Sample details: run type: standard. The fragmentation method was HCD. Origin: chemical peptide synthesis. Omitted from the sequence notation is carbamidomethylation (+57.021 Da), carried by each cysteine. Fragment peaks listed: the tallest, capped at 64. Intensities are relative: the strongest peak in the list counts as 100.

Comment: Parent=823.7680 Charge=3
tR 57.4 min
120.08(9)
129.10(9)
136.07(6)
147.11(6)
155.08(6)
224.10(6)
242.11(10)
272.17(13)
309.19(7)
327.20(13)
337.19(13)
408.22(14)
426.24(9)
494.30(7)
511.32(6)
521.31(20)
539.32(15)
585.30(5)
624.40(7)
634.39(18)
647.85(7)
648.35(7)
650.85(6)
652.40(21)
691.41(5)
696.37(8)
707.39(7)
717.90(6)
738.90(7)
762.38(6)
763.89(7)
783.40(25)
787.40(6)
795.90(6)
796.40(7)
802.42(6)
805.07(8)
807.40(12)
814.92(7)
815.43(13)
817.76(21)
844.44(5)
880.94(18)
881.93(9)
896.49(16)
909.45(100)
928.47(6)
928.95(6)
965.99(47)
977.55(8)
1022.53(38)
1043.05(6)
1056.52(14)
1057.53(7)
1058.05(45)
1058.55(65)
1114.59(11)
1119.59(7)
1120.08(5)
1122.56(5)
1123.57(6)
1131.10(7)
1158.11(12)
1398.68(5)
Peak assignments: 147.11 [y1], 494.30 [y4], 696.37 [y6], 783.40 [y7], 896.49 [y8], 1056.52 [y9], 585.30 [y10 2+], 1398.68 [y13], 763.89 [y14 2+], 807.40 [y15 2+], 880.94 [y16 2+], 909.45 [y17 2+], 965.99 [y18 2+], 1022.53 [y19 2+], 1058.05 [y20 2+], 1114.59 [y21 2+], 1158.11 [y22 2+], 155.08 [b2], 242.11 [b3], 426.24 [b5], 539.32 [b6], 652.40 [b7], 650.85 [b14 2+], 707.39 [b15 2+], 787.40 [b16 2+], 129.10 [y1-H2O], 224.10 [b3-H2O], 337.19 [b4-H2O], 408.22 [b5-H2O], 521.31 [b6-H2O], 634.39 [b7-H2O], 691.41 [b8-H2O], 511.32 [a6], 624.40 [a7], 817.76 [precursor-H2O 3+], 120.08 [F immonium], 1058.55 [y20 2+ 13C]
Sequence: GPSIALLGFSKGGDLCLSMASFLK
Estimated probability: 99%
Other candidates: none in contention
Chemical formula: C111H181N27O32S2; Calculated monoisotopic mass: 2468.2807 Da; Precursor mass error: +0.6 ppm; Intensity explained: 77%; Bonds covered: 17 of 23; Neutral mass: 2468.282 Da; Residues whose order the peaks leave open: G1-P2, G12-D14, M19-A20, S21-L23